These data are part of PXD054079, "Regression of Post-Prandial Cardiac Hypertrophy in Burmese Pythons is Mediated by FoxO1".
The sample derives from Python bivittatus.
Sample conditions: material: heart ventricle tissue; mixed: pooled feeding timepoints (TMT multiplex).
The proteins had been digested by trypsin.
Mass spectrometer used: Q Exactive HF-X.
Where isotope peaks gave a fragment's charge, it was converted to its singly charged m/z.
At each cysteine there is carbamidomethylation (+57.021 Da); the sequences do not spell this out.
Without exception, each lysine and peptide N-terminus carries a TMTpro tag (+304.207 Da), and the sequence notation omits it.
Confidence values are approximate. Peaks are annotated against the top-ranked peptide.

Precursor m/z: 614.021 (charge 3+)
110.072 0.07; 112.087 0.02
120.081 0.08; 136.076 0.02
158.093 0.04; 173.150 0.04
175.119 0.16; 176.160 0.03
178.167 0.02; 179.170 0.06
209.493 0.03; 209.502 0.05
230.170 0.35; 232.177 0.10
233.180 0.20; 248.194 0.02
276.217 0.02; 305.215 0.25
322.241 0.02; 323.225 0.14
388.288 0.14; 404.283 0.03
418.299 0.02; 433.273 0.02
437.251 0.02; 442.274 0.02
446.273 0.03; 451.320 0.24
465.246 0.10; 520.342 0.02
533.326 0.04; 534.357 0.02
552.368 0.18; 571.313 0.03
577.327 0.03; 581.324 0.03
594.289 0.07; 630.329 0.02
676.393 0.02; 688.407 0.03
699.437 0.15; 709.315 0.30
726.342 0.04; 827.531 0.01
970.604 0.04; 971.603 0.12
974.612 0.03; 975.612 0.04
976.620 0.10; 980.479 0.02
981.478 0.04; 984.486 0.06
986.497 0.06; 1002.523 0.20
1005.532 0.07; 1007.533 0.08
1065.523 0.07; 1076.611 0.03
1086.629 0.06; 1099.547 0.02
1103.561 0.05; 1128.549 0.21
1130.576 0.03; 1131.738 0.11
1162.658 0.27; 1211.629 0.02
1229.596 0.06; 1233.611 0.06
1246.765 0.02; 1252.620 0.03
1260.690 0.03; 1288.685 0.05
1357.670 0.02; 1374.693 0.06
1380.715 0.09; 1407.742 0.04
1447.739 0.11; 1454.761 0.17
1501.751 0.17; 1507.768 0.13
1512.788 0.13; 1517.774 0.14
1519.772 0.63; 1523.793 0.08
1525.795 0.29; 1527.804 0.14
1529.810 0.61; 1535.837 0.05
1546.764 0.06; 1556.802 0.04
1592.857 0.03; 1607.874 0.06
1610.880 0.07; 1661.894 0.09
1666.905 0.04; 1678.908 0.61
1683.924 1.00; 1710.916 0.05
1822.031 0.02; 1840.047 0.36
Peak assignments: 451.32 y1 +K, 552.37 y2 +T, 699.44 y3 +F, 1131.74 y4 +K, 1246.77 y5 +D, 688.41 y6 2+ +E, 465.25 b1 +C, 594.29 b2 +E, 709.32 b3 +D, 571.31 b4 2+ +K, 1288.69 b5 +F, 534.36 y2-H2O, 437.25 a1, 1260.69 a5, 1840.05 precursor, 120.08 imm(F), 305.22 cleaved tag
Sequence: CEDKFTK [90%]
Theoretical neutral mass: 1839.0382 Da
Source protein: Eukaryotic translation initiation factor 2 subunit 1 (EIF2S1, A0A9F2NQ43)
Organism: Python bivittatus
Observed mass: 1839.041 Da
Stretches of unproven order: none